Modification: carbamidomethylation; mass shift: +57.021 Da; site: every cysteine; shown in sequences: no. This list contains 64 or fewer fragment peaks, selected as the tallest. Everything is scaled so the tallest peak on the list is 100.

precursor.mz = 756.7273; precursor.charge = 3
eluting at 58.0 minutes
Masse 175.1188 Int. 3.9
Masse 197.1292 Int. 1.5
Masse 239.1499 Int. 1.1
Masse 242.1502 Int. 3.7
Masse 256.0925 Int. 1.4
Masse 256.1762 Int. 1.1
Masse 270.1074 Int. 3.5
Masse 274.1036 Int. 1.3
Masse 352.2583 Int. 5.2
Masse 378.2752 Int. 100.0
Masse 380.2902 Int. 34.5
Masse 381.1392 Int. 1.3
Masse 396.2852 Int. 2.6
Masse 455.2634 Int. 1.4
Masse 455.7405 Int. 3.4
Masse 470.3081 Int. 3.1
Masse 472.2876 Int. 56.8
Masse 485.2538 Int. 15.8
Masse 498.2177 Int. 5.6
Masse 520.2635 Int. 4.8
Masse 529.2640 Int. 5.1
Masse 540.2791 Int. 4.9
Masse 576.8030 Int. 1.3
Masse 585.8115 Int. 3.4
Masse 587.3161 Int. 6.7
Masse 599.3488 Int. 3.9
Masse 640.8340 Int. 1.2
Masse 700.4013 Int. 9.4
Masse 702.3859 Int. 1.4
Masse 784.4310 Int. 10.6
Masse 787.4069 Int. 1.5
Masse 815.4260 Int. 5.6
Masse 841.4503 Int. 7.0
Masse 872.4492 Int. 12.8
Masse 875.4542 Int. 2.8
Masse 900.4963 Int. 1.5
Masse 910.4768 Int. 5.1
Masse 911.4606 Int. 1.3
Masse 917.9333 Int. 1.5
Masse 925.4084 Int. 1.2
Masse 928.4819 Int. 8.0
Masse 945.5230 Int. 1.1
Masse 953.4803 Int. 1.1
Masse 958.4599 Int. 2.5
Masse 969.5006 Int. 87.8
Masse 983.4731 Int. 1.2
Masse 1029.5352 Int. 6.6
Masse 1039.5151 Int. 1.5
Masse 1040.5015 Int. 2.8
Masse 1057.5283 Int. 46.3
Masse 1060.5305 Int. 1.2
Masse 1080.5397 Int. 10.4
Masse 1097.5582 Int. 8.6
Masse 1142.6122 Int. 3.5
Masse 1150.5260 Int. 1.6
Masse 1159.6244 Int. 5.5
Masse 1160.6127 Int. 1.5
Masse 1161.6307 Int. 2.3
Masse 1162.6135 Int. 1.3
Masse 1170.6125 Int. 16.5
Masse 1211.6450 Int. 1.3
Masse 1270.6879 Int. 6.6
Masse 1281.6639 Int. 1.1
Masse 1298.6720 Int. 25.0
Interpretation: VRLTEGQGSEIQPGDLDPLSR as its M+1 isotope
Confidence: 0.90
Lower-ranked matches: none
Elemental formula: C95H159N29O35; Intensity explained: 69%; From protein: MAX gene-associated protein (MGA, Q8IWI9); Protein positions: 292-312; Organism: Homo sapiens; Measured neutral mass: 2267.160 Da (M+1 peak); Residues whose order the peaks leave open: V1-R2, L3-T4, G6-Q7, P18-S20
Interpreted peaks:
  175.1188 y1
  472.2876 y4
  587.3161 y5
  700.4013 y6
  815.4260 y7
  872.4492 y8
  969.5006 y9
  485.2538 y9^2
  1097.5582 y10
  256.1762 b2
  470.3081 b4
  599.3488 b5
  784.4310 b7
  841.4503 b8
  928.4819 b9
  1057.5283 b10
  529.2640 b10^2
  1170.6125 b11
  585.8115 b11^2
  1298.6720 b12
  455.2634 y4-17
  1080.5397 y10-17
  540.2791 y10-18^2
  239.1499 b2-17
  910.4768 b9-18
  911.4606 b9-17
  455.7405 b9-18^2
  1039.5151 b10-18
  1040.5015 b10-17
  520.2635 b10-18^2
  576.8030 b11-18^2
  640.8340 b12-18^2
  1029.5352 a10
  1142.6122 a11
  242.1502 internal-IQ
  256.0925 internal-GSE-18
  270.1074 internal-PGD
  274.1036 internal-GSE
  498.2177 internal-PGDLD

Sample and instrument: Species: Homo sapiens. Experimental condition: strain: U2OS; treatment: hydroxyurea; time: 24 h; extract: His10-SUMO-2 conjugate purification (denaturing). Protein digestion was performed with trypsin. Precursors were fragmented using HCD.